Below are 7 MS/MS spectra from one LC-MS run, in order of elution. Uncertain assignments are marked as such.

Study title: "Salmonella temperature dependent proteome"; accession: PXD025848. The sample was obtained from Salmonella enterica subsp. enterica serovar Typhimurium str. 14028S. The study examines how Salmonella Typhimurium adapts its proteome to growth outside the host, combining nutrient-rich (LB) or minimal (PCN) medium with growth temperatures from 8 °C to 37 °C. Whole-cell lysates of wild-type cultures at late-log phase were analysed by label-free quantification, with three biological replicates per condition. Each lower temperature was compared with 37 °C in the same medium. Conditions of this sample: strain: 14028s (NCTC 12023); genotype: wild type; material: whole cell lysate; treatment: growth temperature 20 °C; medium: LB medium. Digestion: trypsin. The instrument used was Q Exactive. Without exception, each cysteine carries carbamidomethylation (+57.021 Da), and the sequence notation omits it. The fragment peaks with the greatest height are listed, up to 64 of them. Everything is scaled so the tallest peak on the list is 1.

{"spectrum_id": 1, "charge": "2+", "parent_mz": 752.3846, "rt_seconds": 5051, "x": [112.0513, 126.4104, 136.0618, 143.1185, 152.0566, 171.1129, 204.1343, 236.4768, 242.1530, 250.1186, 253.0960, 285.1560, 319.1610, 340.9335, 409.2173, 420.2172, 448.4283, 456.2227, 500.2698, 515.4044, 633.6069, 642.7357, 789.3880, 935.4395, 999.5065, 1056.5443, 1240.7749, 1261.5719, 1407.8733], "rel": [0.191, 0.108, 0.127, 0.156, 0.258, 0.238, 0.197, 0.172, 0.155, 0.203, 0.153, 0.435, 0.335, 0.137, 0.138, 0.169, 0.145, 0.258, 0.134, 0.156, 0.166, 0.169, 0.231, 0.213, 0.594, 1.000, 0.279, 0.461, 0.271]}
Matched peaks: y2 at 204.1343; y3 at 319.1610; y4 at 456.2227; y7 at 789.3880; y9++ at 500.2698; y10 at 1056.5443; b2 at 171.1129; b3 at 285.1560; a2 at 143.1185
Top hit: AVNYGPLGYIHN(deam)GK
Confidence in the match: very strong

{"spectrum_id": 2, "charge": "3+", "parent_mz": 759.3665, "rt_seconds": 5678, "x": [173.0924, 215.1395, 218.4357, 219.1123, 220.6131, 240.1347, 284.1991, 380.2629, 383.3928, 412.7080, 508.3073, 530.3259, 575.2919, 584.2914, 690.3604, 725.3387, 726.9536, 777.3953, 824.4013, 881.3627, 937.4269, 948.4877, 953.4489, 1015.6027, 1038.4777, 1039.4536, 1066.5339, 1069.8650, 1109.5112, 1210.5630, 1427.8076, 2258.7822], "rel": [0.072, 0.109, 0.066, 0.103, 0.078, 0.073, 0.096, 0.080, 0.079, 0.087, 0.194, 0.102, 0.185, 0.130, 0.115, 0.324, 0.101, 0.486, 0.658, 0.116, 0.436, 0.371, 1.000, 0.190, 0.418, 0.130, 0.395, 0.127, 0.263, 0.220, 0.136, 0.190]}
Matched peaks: y5 at 530.3259; y6 at 690.3604; y7 at 777.3953; y8 at 937.4269; y9 at 1038.4777; y10 at 1109.5112; y11 at 1210.5630; b6 at 725.3387; b7 at 824.4013; b7++ at 412.7080; b8 at 953.4489; b9 at 1066.5339; b10++ at 584.2914; b10-H2O++ at 575.2919; int. TA at 173.0924; int. IT at 215.1395
Top hit: (carb)-GIHPNYVEITATCSCGNVIK
Confidence in the match: weak

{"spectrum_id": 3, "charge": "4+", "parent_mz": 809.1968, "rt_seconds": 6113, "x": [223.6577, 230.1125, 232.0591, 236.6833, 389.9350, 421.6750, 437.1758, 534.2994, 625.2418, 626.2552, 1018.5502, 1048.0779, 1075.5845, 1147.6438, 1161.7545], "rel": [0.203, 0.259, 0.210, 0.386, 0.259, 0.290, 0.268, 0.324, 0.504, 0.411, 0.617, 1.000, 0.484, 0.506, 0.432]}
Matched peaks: y19++ at 1048.0779; y22++ at 1147.6438; b11++ at 534.2994
Top hit: KENIIAAAQAGASGYVVKPFTAATLEEKLNK selected as M+1
Confidence in the match: weak

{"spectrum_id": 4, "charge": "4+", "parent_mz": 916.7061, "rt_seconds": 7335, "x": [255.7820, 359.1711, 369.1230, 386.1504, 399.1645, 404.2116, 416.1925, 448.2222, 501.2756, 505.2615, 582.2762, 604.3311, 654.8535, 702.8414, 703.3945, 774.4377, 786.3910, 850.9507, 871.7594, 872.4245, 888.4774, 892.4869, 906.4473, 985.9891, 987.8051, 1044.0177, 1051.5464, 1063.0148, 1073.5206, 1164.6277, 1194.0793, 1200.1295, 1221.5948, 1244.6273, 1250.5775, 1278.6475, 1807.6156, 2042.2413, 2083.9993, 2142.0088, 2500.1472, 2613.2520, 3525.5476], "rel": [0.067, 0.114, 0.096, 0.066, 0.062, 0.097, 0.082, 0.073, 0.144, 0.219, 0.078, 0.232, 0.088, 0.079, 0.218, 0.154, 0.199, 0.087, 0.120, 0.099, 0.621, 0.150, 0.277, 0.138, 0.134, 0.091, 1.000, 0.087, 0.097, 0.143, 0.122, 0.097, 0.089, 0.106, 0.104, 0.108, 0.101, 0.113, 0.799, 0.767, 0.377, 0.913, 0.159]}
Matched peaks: y4 at 404.2116; y5 at 505.2615; y6 at 604.3311; y7 at 703.3945; y8 at 774.4377; y9 at 888.4774; y10 at 1051.5464; y11 at 1164.6277; y12 at 1278.6475; b3 at 386.1504; b5 at 582.2762; b12++ at 654.8535; b17++ at 906.4473; b21 at 2142.0088; b24 at 2500.1472; b24++ at 1250.5775; b25 at 2613.2520; b25+++ at 871.7594; b28+++ at 987.8051; b3-NH3 at 369.1230; b21-NH3++ at 1063.0148; int. PFN at 359.1711; int. GPFN at 416.1925; int. YNAV at 448.2222
Top hit: CN(-nh3)KPVVLVGAMRPSTSMSADGPFNLYNAVVTAADK
Confidence in the match: weak

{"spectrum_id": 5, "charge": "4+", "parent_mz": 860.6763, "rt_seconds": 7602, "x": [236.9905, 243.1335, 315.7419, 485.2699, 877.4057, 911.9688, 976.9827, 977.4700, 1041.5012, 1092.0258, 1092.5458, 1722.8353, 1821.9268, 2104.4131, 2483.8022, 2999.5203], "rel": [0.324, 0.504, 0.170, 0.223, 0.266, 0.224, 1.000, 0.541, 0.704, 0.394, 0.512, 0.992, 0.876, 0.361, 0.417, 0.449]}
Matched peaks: y8 at 877.4057; y15 at 1722.8353; y16 at 1821.9268; y17++ at 976.9827; y18++ at 1041.5012; y19++ at 1092.0258; b2 at 243.1335
Top hit: LEADKVATLEDATEMVNLYRDALDAGECVVK selected as M+1
Confidence in the match: weak

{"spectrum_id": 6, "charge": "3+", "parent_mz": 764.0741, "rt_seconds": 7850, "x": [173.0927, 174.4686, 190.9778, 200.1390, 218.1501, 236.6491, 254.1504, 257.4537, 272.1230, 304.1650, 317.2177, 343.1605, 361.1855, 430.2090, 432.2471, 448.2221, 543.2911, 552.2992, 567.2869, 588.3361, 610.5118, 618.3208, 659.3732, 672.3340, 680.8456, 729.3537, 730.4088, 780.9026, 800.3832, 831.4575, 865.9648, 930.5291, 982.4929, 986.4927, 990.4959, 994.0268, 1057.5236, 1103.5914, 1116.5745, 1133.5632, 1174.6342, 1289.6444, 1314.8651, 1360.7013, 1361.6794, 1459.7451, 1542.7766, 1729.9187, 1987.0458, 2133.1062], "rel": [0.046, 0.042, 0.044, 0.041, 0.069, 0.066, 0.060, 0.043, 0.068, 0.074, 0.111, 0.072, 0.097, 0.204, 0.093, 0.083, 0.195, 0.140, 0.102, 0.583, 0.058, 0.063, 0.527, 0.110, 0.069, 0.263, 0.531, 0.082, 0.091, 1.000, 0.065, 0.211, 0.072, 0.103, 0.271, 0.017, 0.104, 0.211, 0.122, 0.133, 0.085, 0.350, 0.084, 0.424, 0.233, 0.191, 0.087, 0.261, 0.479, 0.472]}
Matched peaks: y2 at 218.1501; y3 at 317.2177; y4 at 432.2471; y6 at 588.3361; y7 at 659.3732; y8 at 730.4088; y9 at 831.4575; y10 at 930.5291; y12 at 1116.5745; y18 at 1729.9187; y21 at 1987.0458; y21++ at 994.0268; b2 at 304.1650; b3 at 361.1855; b4 at 448.2221; b6 at 618.3208; b9 at 990.4959; b10 at 1103.5914; b10++ at 552.2992; b11 at 1174.6342; b12 at 1289.6444; b13 at 1360.7013; b13++ at 680.8456; b14 at 1459.7451; b15++ at 780.9026; y2-H2O at 200.1390; b4-H2O at 430.2090; b5-H2O at 543.2911; b13-NH3++ at 672.3340; b15-H2O at 1542.7766; int. TA at 173.0927; int. GVD at 272.1230; int. AGVD at 343.1605
Top hit: (carb)-LFGSIGTRDIADAVTAAGVDVAK
Confidence in the match: moderate

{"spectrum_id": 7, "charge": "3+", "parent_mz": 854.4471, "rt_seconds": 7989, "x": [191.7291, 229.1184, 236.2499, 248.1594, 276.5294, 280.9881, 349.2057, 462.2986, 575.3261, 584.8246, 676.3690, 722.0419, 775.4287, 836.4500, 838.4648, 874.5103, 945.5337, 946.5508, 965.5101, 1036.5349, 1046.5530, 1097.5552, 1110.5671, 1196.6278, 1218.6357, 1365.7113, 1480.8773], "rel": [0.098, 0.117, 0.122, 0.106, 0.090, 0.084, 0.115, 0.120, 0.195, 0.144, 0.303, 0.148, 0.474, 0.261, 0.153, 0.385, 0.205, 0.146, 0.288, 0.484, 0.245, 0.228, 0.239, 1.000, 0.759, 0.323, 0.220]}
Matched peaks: y4 at 575.3261; y5 at 676.3690; y6 at 775.4287; y7 at 874.5103; y8 at 945.5337; y11 at 1218.6357; y12 at 1365.7113; y19++ at 1046.5530; y20++ at 1110.5671; b2 at 229.1184; b10 at 1097.5552; b11 at 1196.6278
Top hit: LDLQN(deam)GRIDAVFGDTAVVTEWLK
Confidence in the match: strong